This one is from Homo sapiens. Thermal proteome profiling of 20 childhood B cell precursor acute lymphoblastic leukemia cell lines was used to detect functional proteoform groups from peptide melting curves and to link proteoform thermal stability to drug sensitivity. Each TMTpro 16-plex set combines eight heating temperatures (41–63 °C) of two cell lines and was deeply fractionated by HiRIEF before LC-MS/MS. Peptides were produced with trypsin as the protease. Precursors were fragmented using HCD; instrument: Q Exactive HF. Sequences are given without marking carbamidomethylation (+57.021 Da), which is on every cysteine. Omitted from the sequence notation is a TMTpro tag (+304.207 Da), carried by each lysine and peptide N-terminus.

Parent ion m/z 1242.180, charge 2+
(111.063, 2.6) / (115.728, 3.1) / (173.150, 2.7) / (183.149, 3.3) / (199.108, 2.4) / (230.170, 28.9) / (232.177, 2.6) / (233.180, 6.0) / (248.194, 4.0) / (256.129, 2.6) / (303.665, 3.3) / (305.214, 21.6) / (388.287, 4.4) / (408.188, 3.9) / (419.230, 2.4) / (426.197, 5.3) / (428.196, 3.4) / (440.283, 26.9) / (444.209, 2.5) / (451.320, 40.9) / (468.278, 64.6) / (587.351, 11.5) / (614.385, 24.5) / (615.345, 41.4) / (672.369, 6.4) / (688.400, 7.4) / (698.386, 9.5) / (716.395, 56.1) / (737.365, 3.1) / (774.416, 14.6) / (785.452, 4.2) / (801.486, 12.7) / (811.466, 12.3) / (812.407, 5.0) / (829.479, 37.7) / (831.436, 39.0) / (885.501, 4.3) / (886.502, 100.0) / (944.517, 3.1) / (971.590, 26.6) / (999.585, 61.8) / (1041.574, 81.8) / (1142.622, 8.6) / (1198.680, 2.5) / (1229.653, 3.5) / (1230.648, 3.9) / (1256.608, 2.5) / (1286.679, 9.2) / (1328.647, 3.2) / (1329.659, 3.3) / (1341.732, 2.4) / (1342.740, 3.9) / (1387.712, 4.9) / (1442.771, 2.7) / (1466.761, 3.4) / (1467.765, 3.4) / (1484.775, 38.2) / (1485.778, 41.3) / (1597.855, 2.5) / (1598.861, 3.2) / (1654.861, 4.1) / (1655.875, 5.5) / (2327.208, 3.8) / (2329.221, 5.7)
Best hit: YFTLGLPTGSTPLGCYK [99%]
PTMs: only the fixed ones | Chemical formula: C103[13C]14H181N21[15N]4O31S | Intensity explained: 87% | Bond coverage: 16 of 16 | Stretches of unproven order: none
Peak identities:
- 199.108: PT internal
- 256.129: PTG internal
- 305.214: tag ion
- 419.230: FTLG internal
- 428.196: PLGC internal
- 440.283: a1
- 444.209: PTGST internal
- 451.320: y1
- 468.278: b1
- 587.351: a2
- 614.385: y2
- 615.345: b2
- 688.400: a3
- 698.386: b3-H2O
- 716.395: b3
- 774.416: y3
- 801.486: a4
- 811.466: b4-H2O
- 829.479: b4
- 831.436: y4
- 886.502: b5
- 944.517: y5
- 971.590: a6
- 999.585: b6
- 1041.574: y6
- 1142.622: y7
- 1229.653: y8
- 1230.648: y8 13C
- 1286.679: y9
- 1341.732: b10
- 1342.740: b10 13C
- 1387.712: y10
- 1466.761: y11-H2O
- 1467.765: y11-H2O 13C
- 1484.775: y11
- 1485.778: y11 13C
- 1597.855: y12
- 1598.861: y12 13C